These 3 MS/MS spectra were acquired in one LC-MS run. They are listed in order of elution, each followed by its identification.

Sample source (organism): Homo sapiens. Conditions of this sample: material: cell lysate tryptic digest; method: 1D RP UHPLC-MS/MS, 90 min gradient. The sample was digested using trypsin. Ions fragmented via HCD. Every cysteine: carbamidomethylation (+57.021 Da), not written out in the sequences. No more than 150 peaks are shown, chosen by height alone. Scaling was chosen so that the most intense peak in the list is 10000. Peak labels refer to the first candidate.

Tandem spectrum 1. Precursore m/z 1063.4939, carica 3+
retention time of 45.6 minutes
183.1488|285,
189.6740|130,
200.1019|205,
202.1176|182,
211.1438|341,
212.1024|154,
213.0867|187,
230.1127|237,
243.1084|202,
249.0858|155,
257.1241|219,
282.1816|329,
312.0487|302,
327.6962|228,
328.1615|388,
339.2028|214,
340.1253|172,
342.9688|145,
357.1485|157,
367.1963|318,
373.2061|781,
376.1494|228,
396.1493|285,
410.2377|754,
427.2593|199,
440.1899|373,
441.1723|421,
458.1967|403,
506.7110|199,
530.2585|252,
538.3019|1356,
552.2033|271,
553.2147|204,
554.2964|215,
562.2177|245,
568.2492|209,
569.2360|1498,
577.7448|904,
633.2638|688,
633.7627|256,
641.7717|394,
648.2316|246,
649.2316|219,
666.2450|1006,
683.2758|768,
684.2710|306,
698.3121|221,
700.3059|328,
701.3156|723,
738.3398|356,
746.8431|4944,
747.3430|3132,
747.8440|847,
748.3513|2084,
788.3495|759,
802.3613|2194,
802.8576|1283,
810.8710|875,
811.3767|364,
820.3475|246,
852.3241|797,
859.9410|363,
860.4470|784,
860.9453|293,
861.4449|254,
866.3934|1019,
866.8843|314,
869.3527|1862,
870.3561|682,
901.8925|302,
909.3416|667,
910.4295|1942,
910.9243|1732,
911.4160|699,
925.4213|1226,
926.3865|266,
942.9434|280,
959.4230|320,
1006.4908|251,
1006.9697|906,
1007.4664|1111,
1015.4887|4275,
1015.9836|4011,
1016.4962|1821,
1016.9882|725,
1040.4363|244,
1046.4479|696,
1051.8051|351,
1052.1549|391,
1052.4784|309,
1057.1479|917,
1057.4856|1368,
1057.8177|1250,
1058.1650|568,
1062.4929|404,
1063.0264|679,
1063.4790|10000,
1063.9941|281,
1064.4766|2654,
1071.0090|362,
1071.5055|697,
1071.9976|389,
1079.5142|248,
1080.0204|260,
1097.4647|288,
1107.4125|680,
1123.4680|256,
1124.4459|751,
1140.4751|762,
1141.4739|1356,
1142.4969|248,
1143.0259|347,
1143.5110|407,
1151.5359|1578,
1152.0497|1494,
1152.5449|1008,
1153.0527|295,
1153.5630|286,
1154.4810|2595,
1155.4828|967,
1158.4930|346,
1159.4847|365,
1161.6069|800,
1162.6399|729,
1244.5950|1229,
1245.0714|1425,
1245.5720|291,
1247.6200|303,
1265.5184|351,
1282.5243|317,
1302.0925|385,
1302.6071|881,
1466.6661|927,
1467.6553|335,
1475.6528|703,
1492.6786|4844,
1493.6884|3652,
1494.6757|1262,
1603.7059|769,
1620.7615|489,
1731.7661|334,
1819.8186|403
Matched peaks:
367.1963	y3 +GYK
530.2585	y4 +Y
701.3156	y6 +GN
788.3495	y7 +S
925.4213	y8 +H
1040.4363	y9 +D
1097.4647	y10 +G
1154.4810	y11 +G
577.7448	y11²⁺
1282.5243	y12 +Q
641.7717	y12²⁺
698.3121	y13²⁺ +L
1492.6786	y14 +P
746.8431	y14²⁺
1620.7615	y15 +Q
810.8710	y15²⁺
1819.8186	y17 +AQ
910.4295	y17²⁺
1015.4887	y19²⁺ +PI
1079.5142	y20²⁺ +Q
1151.5359	y22²⁺ +GS
1244.5950	y23²⁺ +W
230.1127	b2 +QT
458.1967	b4 +NN
700.3059	b6 +QN
1158.4930	b10
257.1241	y4-NH3²⁺
1265.5184	y12-NH3
633.2638	y12-NH3²⁺
1475.6528	y14-NH3
738.3398	y14-NH3²⁺
1603.7059	y15-NH3
802.3613	y15-NH3²⁺
1731.7661	y16-NH3
866.3934	y16-NH3²⁺
901.8925	y17-NH3²⁺
1006.4908	y19-H2O²⁺
1006.9697	y19-NH3²⁺
1071.0090	y20-NH3²⁺
1143.0259	y22-NH3²⁺
212.1024	b2-H2O
213.0867	b2-NH3
440.1899	b4-H2O
441.1723	b4-NH3
568.2492	b5-H2O
569.2360	b5-NH3
683.2758	b6-NH3
869.3527	b7-NH3
926.3865	b8-NH3
1140.4751	b10-H2O
1141.4739	b10-NH3
202.1176	a2
1057.1479	p-H2O³⁺
183.1488	internal PI-CO
200.1019	internal AQ
211.1438	internal PI
243.1084	internal NQ
282.1816	internal PIA
328.1615	internal AQQ
339.2028	internal QPI
340.1253	internal DHS
357.1485	internal NNQ
410.2377	internal QPIA
633.7627	y12-NH3²⁺ 13C
747.3430	y14²⁺ 13C
747.8440	y14²⁺ 13C2
802.8576	y15-NH3²⁺ 13C
811.3767	y15²⁺ 13C
870.3561	b7-NH3 13C
910.9243	y17²⁺ 13C
1007.4664	y19-NH3²⁺ 13C
1015.9836	y19²⁺ 13C
1057.4856	p-H2O³⁺ 13C
1057.8177	p-H2O³⁺ 13C2
1071.5055	y20-NH3²⁺ 13C
1080.0204	y20²⁺ 13C
1155.4828	y11 13C
1493.6884	y14 13C
Putative peptide: QTNNQNWGSQPIAQQPLQGGDHSGNYGYK picked at isotope +1, probability 0.90
Backbone bonds with an ion: 19 of 28
Order taken from the database: Q1-T2, Q5-N6, G8-S9, P11-I12, A13-Q14, G24-N25, G27-K29

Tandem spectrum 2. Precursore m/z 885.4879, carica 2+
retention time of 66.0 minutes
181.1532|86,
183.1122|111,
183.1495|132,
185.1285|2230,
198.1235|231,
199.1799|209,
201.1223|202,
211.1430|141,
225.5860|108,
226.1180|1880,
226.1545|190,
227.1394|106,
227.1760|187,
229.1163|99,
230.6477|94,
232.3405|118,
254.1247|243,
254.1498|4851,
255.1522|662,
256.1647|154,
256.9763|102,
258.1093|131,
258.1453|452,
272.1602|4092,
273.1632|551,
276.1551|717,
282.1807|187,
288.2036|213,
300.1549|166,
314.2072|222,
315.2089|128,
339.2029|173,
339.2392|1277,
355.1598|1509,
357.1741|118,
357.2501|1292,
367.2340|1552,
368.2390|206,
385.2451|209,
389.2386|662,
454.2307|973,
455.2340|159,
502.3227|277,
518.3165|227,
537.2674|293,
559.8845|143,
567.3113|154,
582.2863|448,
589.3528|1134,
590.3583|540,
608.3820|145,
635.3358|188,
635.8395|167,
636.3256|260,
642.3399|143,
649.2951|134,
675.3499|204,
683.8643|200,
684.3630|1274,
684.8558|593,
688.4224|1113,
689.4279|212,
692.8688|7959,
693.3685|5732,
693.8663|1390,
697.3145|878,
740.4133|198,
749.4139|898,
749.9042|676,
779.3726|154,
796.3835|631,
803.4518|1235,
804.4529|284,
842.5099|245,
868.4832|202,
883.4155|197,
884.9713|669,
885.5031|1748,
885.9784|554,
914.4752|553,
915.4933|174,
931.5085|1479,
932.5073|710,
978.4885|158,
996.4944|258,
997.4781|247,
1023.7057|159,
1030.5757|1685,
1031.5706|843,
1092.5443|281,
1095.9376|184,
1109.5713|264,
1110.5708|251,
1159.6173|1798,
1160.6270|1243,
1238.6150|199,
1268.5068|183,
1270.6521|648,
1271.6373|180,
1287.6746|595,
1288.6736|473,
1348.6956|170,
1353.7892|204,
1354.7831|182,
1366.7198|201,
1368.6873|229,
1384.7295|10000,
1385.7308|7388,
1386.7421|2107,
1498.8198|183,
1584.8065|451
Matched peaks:
276.1551	y2 +EK
389.2386	y3 +L
502.3227	y4 +L
589.3528	y5 +S
688.4224	y6 +V
803.4518	y7 +D
931.5085	y8 +Q
1030.5757	y9 +V
1159.6173	y10 +E
1287.6746	y11 +Q
1384.7295	y12 +P
692.8688	y12²⁺
749.4139	y13²⁺ +L
185.1285	b2 +IA
272.1602	b3 +S
385.2451	b4 +L
258.1453	y2-H2O
914.4752	y8-NH3
1270.6521	y11-NH3
635.3358	y11-H2O²⁺
1366.7198	y12-H2O
683.8643	y12-H2O²⁺
254.1498	b3-H2O
367.2340	b4-H2O
357.2501	a4
183.1122	internal SL-H2O
183.1495	internal LP-CO
198.1235	internal PQ-CO
199.1799	internal LL-CO
201.1223	internal SL
211.1430	internal LP
226.1180	internal PQ
227.1760	internal LL
229.1163	internal EV
258.1093	internal QE
314.2072	internal SLL
339.2029	internal LPQ
355.1598	internal PQE
357.1741	internal QEV
454.2307	internal PQEV
582.2863	internal PQEVQ
697.3145	internal PQEVQD
255.1522	b3-H2O 13C
273.1632	b3 13C
368.2390	b4-H2O 13C
455.2340	internal PQEV 13C
590.3583	y5 13C
635.8395	y11-H2O²⁺ 13C
684.3630	y12-H2O²⁺ 13C
689.4279	y6 13C
693.3685	y12²⁺ 13C
693.8663	y12²⁺ 13C2
804.4529	y7 13C
932.5073	y8 13C
1031.5706	y9 13C
1160.6270	y10 13C
1288.6736	y11 13C
1385.7308	y12 13C
1386.7421	y12 13C2
Putative peptide: IASLPQEVQDVSLLEK picked at isotope +1, probability 0.90
Backbone bonds with an ion: 13 of 15
Order taken from the database: I1-A2, E15-K16

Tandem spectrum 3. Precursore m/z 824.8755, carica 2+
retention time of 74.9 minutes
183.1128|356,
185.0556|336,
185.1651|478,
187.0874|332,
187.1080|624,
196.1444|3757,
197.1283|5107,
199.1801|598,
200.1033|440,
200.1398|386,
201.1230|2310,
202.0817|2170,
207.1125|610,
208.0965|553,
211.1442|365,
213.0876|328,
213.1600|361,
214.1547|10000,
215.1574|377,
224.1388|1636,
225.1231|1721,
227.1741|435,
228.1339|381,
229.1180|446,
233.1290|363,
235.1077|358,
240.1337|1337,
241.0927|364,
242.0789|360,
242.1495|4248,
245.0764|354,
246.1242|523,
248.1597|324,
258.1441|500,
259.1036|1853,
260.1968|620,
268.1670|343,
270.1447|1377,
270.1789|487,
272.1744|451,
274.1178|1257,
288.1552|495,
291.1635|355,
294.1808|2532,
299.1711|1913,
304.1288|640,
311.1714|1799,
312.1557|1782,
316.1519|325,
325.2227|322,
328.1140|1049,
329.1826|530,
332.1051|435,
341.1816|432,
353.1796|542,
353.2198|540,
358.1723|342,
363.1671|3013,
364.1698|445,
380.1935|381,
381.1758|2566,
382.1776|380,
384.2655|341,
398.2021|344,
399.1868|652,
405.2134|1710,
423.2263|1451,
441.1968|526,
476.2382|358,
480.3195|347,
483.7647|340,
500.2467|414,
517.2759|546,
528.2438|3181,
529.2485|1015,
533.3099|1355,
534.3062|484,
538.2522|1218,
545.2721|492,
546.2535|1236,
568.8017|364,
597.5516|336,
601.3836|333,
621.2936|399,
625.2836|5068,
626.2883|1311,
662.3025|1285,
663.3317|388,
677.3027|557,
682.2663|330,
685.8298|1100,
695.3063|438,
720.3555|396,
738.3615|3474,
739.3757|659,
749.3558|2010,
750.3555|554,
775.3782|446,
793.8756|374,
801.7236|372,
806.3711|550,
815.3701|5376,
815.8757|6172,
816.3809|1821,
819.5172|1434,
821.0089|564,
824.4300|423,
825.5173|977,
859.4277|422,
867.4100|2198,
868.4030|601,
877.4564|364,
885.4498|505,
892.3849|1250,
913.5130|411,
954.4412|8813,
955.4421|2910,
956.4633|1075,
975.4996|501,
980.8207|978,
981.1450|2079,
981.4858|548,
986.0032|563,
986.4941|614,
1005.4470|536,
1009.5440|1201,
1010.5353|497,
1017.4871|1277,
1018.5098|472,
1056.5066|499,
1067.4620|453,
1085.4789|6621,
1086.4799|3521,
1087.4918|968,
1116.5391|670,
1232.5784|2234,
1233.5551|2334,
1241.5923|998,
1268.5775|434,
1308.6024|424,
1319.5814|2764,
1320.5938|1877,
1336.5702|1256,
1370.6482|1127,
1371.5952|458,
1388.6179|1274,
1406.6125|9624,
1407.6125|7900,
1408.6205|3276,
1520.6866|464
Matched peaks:
294.1808	y2 +FK
423.2263	y3 +E
538.2522	y4 +D
625.2836	y5 +S
738.3615	y6 +I
867.4100	y7 +E
954.4412	y8 +S
1085.4789	y9 +M
1319.5814	y11 +SF
1406.6125	y12 +S
242.1495	b2 +QI
329.1826	b3 +S
405.2134	y3-H2O
720.3555	y6-H2O
1067.4620	y9-H2O
224.1388	b2-H2O
225.1231	b2-NH3
311.1714	b3-H2O
312.1557	b3-NH3
398.2021	b4-H2O
399.1868	b4-NH3
545.2721	b5-H2O
546.2535	b5-NH3
677.3027	b6-NH3
892.3849	b8-H2O
1336.5702	b12-H2O
214.1547	a2
815.3701	p-H2O²⁺
815.8757	p-NH3²⁺
183.1128	internal IS-H2O
201.1230	internal IS
207.1125	internal SF-CO
235.1077	internal SF
245.0764	internal DE
270.1447	internal ISS-H2O
288.1552	internal ISS
316.1519	internal ISD
215.1574	a2 13C
626.2883	y5 13C
816.3809	p-NH3²⁺ 13C
955.4421	y8 13C
1086.4799	y9 13C
1087.4918	y9 13C2
1320.5938	y11 13C
1407.6125	y12 13C
1408.6205	y12 13C2
Putative peptide: QISSFMSEISDEFK picked at isotope +1, probability 0.90
Backbone bonds with an ion: 10 of 13
Order taken from the database: Q1-I2, S4-F5, F13-K14